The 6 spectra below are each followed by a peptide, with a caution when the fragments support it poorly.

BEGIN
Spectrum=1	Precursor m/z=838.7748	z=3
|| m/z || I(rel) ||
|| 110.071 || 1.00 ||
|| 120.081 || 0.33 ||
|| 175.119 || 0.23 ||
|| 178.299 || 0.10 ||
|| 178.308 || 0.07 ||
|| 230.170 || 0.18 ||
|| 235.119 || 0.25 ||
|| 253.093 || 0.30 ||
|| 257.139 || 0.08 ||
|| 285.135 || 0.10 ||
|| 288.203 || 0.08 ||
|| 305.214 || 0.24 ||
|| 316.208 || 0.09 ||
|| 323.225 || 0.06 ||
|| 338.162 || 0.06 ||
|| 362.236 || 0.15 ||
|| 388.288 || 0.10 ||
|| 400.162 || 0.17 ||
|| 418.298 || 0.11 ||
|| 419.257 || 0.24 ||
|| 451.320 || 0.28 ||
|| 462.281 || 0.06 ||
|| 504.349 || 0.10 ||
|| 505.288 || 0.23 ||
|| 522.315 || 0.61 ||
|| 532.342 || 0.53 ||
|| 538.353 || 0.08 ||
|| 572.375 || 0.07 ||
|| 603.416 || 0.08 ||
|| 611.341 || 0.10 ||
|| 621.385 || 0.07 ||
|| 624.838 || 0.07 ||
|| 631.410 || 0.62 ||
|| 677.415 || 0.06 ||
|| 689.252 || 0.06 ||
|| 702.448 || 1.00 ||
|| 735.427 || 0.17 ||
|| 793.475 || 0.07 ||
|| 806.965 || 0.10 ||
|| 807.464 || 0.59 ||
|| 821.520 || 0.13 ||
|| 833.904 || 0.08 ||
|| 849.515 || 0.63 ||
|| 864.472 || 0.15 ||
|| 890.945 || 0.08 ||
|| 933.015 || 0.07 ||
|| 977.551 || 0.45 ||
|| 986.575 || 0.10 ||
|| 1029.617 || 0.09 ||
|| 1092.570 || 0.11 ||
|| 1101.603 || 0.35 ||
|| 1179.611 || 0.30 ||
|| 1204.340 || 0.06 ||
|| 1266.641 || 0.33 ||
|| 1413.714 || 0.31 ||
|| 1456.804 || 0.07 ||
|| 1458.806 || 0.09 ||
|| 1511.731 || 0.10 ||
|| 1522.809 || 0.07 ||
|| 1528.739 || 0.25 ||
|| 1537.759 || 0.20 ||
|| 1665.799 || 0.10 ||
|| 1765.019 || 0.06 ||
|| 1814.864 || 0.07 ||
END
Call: [TMTpro]-NLVAFHDFSSDLENVPHLR (99%)
What each peak is:
- 175.119: y(1)
- 288.203: y(2)
- 522.315: y(4)
- 621.385: y(5)
- 735.427: y(6)
- 864.472: y(7)
- 977.551: y(8)
- 1092.570: y(9)
- 1179.611: y(10)
- 1266.641: y(11)
- 1413.714: y(12)
- 1528.739: y(13)
- 1665.799: y(14)
- 419.257: b(1)
- 532.342: b(2)
- 631.410: b(3)
- 702.448: b(4)
- 849.515: b(5)
- 986.575: b(6)
- 1101.603: b(7)
- 624.838: b(8)^2+
- 1537.759: b(11)
- 505.288: y(4)-NH3
- 504.349: a(2)
- 603.416: a(3)
- 821.520: a(5)
- 235.119: int. PH
- 253.093: int. HD
- 257.139: int. FH-CO
- 285.135: int. FH
- 400.162: int. FHD
- 110.071: imm H
- 120.081: imm F
- 305.214: cleaved tag

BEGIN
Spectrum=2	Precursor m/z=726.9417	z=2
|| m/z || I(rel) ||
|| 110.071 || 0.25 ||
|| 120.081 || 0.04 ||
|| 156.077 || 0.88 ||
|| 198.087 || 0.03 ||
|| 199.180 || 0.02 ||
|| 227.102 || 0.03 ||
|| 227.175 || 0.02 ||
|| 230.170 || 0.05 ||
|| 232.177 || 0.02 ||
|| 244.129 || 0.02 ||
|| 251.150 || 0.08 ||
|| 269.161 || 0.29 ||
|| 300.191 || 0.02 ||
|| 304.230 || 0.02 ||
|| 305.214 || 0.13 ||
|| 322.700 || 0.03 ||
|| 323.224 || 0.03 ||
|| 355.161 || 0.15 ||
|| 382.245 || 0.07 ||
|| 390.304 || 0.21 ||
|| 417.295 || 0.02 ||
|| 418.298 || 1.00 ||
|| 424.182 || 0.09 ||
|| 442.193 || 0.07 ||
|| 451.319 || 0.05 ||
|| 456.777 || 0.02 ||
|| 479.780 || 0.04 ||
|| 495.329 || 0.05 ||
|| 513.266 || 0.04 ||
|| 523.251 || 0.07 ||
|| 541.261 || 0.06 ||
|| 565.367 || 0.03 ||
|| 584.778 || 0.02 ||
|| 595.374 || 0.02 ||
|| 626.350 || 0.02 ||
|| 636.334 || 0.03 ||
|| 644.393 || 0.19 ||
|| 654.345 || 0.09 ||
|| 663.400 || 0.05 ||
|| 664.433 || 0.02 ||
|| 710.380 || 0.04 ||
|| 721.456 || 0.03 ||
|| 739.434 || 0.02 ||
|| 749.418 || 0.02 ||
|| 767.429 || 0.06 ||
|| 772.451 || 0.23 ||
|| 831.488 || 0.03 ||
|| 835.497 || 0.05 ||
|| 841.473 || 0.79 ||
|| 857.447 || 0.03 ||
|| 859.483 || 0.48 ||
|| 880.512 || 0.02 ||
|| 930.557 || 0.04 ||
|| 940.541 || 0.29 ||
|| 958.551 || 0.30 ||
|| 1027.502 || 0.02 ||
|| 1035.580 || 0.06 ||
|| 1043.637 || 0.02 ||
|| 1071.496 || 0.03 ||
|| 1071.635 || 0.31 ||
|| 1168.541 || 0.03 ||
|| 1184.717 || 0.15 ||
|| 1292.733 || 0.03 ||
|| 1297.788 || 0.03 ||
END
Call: [TMTpro]-IPEQSVLLLH (99%)
What each peak is:
- 156.077: y(1)
- 269.161: y(2)
- 382.245: y(3)
- 495.329: y(4)
- 1035.580: y(9)
- 418.298: b(1)
- 644.393: b(3)
- 772.451: b(4)
- 859.483: b(5)
- 958.551: b(6)
- 1071.635: b(7)
- 1184.717: b(8)
- 251.150: y(2)-H2O
- 841.473: b(5)-H2O
- 940.541: b(6)-H2O
- 390.304: a(1)
- 831.488: a(5)
- 930.557: a(6)
- 1043.637: a(7)
- 199.180: int. LL-CO
- 227.102: int. PE
- 227.175: int. LL
- 300.191: int. SVL
- 355.161: int. PEQ
- 442.193: int. PEQS
- 541.261: int. PEQSV
- 654.345: int. PEQSVL
- 110.071: imm H
- 305.214: cleaved tag

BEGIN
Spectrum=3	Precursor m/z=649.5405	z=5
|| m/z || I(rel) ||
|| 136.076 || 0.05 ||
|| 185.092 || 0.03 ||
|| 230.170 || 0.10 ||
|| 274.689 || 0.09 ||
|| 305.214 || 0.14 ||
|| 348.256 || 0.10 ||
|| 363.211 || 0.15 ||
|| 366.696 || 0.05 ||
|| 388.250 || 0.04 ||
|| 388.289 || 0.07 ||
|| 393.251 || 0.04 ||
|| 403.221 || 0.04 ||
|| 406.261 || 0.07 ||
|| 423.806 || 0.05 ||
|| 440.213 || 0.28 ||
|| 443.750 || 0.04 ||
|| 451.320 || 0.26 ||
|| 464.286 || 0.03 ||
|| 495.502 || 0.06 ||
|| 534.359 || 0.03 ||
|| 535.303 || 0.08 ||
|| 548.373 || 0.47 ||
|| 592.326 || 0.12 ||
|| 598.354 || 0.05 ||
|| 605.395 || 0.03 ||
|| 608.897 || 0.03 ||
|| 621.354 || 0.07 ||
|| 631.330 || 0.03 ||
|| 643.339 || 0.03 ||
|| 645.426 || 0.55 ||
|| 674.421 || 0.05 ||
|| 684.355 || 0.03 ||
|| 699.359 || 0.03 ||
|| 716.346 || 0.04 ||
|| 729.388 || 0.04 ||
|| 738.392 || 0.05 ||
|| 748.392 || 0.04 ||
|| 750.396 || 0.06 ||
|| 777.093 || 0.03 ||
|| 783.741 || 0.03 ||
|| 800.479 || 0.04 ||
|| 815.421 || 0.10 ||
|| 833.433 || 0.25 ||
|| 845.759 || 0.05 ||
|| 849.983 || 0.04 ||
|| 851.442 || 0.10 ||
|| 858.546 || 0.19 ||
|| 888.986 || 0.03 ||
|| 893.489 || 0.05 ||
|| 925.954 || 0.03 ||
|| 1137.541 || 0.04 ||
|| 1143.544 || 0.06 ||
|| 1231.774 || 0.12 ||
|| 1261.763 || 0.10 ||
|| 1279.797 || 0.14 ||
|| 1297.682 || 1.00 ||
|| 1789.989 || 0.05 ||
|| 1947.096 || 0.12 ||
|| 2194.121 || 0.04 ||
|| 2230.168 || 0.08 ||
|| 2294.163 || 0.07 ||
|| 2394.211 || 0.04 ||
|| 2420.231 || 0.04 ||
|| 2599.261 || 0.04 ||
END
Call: [TMTpro]-TEGGTTVTVK[TMTpro]DDQVYPM[Oxidation]NPPK[TMTpro] with a calcium ion in place of two protons (+37.947 Da) (unlocalised) (80%); alternatively [TMTpro]-TEGGTTVTVK[TMTpro]DDQVYP[Oxidation]MNPPK[TMTpro], carrying a calcium ion in place of two protons (+37.947 Da) at an undetermined site (5%)
What each peak is, assuming the first:
- 451.320: y(1)
- 548.373: y(2)
- 274.689: y(2)^2+
- 645.426: y(3)
- 2294.163: y(14)
- 406.261: b(1)
- 535.303: b(2)
- 592.326: b(3)
- 750.396: b(5)
- 851.442: b(6)
- 2599.261: b(18)
- 2230.168: y(14)-CH4SO
- 631.330: b(4)-H2O
- 833.433: b(6)-H2O
- 403.221: int. TTVT
- 136.076: imm Y
- 305.214: cleaved tag

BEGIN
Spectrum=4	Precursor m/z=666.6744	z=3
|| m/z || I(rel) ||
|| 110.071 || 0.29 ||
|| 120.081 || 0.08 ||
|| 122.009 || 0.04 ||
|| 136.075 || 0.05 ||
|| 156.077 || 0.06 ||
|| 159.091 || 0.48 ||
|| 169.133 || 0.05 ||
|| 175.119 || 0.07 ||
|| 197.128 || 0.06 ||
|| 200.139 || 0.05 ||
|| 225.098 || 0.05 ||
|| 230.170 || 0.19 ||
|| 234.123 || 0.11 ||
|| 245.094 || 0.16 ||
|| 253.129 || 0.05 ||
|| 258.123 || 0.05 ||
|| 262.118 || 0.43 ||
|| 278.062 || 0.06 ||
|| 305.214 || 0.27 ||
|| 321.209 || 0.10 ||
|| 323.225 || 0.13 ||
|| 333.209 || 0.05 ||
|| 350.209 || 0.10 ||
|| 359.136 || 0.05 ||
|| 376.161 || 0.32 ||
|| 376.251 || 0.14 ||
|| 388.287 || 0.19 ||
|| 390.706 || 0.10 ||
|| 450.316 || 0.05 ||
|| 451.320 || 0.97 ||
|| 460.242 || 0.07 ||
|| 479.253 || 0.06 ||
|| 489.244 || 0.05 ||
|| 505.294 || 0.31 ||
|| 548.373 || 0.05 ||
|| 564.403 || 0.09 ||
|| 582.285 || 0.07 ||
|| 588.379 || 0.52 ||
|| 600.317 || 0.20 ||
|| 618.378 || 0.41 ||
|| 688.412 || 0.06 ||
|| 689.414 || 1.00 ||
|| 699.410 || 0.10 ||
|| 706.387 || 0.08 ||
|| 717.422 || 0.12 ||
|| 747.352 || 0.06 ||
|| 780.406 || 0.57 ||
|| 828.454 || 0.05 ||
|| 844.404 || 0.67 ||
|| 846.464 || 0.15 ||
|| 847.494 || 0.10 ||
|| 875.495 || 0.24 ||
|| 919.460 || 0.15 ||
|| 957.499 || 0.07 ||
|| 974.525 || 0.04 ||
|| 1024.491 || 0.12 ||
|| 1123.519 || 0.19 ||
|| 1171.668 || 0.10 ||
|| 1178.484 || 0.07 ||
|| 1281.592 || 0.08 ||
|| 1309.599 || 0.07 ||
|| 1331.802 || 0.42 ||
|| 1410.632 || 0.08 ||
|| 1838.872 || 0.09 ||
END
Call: [+304.2071]-AELAWC[+45.9877]QEEHK[+304.2071] (90%)
What each peak is:
- 451.320: y(1)
- 588.379: y(2)
- 717.422: y(3)
- 846.464: y(4)
- 974.525: y(5)
- 1123.519: y(6)
- 1309.599: y(7)
- 376.251: b(1)
- 505.294: b(2)
- 618.378: b(3)
- 689.414: b(4)
- 875.495: b(5)
- 1024.491: b(6)
- 1281.592: b(8)
- 1410.632: b(9)
- 699.410: y(3)-H2O
- 350.209: y(3)-H2O^2+
- 828.454: y(4)-H2O
- 957.499: y(5)-NH3
- 479.253: y(5)-NH3^2+
- 847.494: a(5)
- 258.123: int. AW
- 278.062: int. C[+45.9877]Q
- 110.071: imm H
- 159.091: imm W
- 305.214: cleaved tag

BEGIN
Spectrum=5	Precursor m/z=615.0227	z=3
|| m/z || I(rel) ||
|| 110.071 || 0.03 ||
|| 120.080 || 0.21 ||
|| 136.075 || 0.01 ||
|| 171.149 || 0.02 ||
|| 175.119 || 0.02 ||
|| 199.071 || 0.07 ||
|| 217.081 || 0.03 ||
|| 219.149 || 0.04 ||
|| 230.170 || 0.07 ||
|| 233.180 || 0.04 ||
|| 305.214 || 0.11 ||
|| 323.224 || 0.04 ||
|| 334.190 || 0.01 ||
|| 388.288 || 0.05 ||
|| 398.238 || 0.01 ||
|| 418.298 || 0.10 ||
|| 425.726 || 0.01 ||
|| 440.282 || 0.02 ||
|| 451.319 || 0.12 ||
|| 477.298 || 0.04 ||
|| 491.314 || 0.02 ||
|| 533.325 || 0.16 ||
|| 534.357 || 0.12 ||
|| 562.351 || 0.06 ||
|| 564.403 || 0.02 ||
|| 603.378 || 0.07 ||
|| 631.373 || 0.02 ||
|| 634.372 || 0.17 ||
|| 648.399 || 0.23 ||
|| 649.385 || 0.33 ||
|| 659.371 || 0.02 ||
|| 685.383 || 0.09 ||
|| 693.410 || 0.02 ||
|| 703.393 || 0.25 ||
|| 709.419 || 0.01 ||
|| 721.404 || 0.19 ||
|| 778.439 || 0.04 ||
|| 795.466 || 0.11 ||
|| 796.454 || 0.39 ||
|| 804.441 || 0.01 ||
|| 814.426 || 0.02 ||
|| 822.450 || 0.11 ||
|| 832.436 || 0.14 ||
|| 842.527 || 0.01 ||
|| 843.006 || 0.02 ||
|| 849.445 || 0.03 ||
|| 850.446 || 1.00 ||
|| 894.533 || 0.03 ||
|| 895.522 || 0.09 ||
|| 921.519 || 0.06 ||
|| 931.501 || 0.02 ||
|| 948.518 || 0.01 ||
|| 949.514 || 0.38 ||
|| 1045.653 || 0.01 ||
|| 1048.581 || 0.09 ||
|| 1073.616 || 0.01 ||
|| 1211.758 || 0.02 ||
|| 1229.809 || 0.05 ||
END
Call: [TMTpro]-LDTSEVVFNT[Dehydrated]K[TMTpro] (90%)
What each peak is:
- 451.319: y(1)
- 534.357: y(2)
- 648.399: y(3)
- 795.466: y(4)
- 398.238: y(4)^2+
- 894.533: y(5)
- 418.298: b(1)
- 533.325: b(2)
- 634.372: b(3)
- 721.404: b(4)
- 850.446: b(5)
- 949.514: b(6)
- 1048.581: b(7)
- 631.373: y(3)-NH3
- 778.439: y(4)-NH3
- 703.393: b(4)-H2O
- 832.436: b(5)-H2O
- 931.501: b(6)-H2O
- 693.410: a(4)
- 822.450: a(5)
- 921.519: a(6)
- 199.071: int. DT-H2O
- 217.081: int. DT
- 120.080: imm F
- 305.214: cleaved tag

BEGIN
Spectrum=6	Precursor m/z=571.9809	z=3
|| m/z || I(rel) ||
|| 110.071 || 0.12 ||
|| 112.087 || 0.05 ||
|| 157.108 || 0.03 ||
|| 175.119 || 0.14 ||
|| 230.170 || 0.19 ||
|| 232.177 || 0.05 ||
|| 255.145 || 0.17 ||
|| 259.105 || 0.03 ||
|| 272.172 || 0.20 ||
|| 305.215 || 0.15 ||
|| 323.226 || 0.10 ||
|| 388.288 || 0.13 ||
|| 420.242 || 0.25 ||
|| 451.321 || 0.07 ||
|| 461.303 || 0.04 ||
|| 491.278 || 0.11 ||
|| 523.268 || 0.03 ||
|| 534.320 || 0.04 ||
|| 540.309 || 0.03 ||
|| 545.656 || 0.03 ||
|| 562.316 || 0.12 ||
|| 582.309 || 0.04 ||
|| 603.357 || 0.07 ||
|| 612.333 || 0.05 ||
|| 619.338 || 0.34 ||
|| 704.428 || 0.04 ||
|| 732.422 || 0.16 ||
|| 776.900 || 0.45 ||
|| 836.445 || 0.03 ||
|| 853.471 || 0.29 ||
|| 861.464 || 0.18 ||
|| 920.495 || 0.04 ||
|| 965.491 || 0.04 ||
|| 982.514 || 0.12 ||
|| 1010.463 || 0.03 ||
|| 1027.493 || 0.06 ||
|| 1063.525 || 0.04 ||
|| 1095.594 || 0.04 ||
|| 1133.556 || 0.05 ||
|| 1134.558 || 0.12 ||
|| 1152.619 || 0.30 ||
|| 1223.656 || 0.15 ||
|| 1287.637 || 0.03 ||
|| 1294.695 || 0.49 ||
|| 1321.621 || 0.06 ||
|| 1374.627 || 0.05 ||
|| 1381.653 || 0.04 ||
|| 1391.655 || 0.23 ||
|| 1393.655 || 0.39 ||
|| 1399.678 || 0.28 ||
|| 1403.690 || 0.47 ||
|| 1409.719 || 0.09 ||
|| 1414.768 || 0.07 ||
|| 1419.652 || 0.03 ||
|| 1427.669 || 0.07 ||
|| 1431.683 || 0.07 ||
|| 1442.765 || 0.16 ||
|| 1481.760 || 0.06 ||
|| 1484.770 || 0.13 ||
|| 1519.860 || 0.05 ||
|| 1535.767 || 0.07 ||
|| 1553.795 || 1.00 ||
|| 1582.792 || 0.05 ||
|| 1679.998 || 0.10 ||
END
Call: [+304.2071]-DAAGLEC[+45.9877]K[+304.2071]PR (90%)
What each peak is:
- 175.119: y(1)
- 272.172: y(2)
- 853.471: y(4)
- 982.514: y(5)
- 1095.594: y(6)
- 1152.619: y(7)
- 1223.656: y(8)
- 612.333: y(8)^2+
- 1294.695: y(9)
- 420.242: b(1)
- 491.278: b(2)
- 562.316: b(3)
- 619.338: b(4)
- 732.422: b(5)
- 861.464: b(6)
- 1010.463: b(7)
- 1442.765: b(8)
- 157.108: y(1)-H2O
- 255.145: y(2)-NH3
- 836.445: y(4)-NH3
- 965.491: y(5)-NH3
- 534.320: a(3)
- 704.428: a(5)
- 1414.768: a(8)
- 112.087: imm R-NH3
- 305.215: cleaved tag

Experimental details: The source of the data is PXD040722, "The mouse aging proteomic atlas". This one is from Mus musculus. The protease here was trypsin. Instrument used: Orbitrap Fusion Lumos.